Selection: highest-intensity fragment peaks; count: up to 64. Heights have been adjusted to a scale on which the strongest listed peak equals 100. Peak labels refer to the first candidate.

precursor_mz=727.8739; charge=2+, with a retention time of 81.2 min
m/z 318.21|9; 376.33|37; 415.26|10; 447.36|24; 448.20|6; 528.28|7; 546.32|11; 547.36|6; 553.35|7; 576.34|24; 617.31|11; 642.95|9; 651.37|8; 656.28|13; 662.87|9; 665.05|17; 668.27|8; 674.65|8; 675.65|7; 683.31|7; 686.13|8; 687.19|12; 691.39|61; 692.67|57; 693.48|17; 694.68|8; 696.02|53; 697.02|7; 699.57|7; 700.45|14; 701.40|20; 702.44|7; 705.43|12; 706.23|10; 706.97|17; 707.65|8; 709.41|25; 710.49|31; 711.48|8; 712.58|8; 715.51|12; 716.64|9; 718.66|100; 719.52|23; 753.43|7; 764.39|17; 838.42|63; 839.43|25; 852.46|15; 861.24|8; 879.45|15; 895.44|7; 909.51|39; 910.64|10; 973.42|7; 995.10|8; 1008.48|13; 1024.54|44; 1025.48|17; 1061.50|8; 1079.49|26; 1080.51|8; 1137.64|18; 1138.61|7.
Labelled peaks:
376.33: y1
447.36: y2
576.34: y3
691.39: y4
838.42: y5
909.51: y6
1024.54: y7
1137.64: y8
642.95: y9(2+)
318.21: b3
546.32: b5
617.31: b6
764.39: b7
879.45: b8
1008.48: b9
1079.49: b10
528.28: b5-18
1061.50: b10-18
718.66: p-18(2+)
448.20: y2 13C
839.43: y5 13C
910.64: y6 13C
1025.48: y7 13C
1080.51: b10 13C
1138.61: y8 13C
Potential peptides:
- LGM[+15.9949]IDAFDEAK[+229.1629]	99%
Modifications: oxidation on M3 and a TMT 6/10/11-plex tag on K11
Precursor error: +0.5 ppm
Explained intensity: 54%
Organism: Homo sapiens
Neutral mass: 1453.733 Da
Order not shown by the fragments: L1-G2

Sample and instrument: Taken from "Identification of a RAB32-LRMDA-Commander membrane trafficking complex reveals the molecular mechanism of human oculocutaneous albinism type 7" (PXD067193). organism=Homo sapiens. Conditions of this sample: material: GFP-trap pulldown from cultured cells; treatment: GFP-trap pull-down; method: TMT 10plex, high-pH fractionated, SPS-MS3, Proteome Discoverer result file. Protease used: trypsin. The peptide ions were fragmented by CID. Low-resolution MS/MS; allow 0.5 m/z on fragment masses.